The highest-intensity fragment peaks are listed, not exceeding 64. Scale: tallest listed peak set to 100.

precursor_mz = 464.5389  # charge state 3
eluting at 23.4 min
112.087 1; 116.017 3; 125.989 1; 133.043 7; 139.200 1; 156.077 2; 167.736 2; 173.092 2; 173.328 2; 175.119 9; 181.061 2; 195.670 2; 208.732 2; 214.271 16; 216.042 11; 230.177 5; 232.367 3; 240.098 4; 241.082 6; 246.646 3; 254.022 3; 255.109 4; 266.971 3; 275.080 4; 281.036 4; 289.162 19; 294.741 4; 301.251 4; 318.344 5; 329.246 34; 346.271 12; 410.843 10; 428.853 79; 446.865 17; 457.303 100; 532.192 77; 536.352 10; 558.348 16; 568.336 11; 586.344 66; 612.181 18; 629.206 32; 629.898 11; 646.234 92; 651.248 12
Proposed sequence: (+229.16)-VQEC(+57.02)NY(+79.97)NR
Posterior probability: 99%
Theoretical neutral mass: 1390.5904 Da | Matched intensity: 46% | Taxon: Homo sapiens | Stretches of unproven order: V1-E3
Peaks accounted for: imm(R-NH3) = 112.09; imm(C(cam)) = 133.04; y1 = 175.12; imm(Y(ph)) = 216.04; int C(+57.02)N = 275.08; y2 = 289.16; y3 = 532.19; a3 = 558.35; b3 = 586.34; y4-NH3 = 629.21; y4 = 646.23

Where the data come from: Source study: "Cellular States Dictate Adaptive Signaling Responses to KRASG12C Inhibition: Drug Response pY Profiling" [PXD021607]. Sample organism: Homo sapiens. Cells lysed in denaturing buffer, reduced/alkylated, trypsin digested, desalted; anti-phosphotyrosine (pY-1000) immunoprecipitation, TMT labelling, IMAC enrichment; nanoLC-MS/MS on Q Exactive HF-X with TMT quantification. Experimental condition: material: KRAS G12C lung cancer cell lines; genotype: KRAS G12C; extract: phosphotyrosine peptide enrichment (anti-pY-1000 and IMAC). Proteins were proteolysed with trypsin.